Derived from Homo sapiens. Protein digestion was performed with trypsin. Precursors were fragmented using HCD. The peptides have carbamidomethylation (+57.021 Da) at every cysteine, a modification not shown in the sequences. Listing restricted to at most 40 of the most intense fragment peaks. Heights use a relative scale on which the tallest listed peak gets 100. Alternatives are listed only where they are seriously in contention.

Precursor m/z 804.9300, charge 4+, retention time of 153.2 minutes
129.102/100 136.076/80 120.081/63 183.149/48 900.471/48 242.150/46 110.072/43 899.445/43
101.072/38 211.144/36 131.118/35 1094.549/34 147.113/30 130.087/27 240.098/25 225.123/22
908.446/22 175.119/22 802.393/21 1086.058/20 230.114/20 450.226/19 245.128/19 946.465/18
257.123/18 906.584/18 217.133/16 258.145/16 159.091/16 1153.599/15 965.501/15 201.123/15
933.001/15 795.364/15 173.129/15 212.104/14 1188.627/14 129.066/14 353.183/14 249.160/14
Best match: LQQQLTQAAQELAAEKEKISVLQNNYEK at M+1
Assignment confidence: low, 60%
Other contenders: anything else [low, 40%]
Fragment ions: 101.07 = Imm-Q, 129.10 = y1-H2O, 130.09 = y1-NH3, 136.08 = Imm-Y, 147.11 = y1, 225.12 = b2-NH3, 242.15 = b2, 258.15 = y2-H2O, 353.18 = b3-NH3, 795.36 = y6, 908.45 = y7, 965.50 = b9-NH3, 1094.55 = y9, 1188.63 = y21++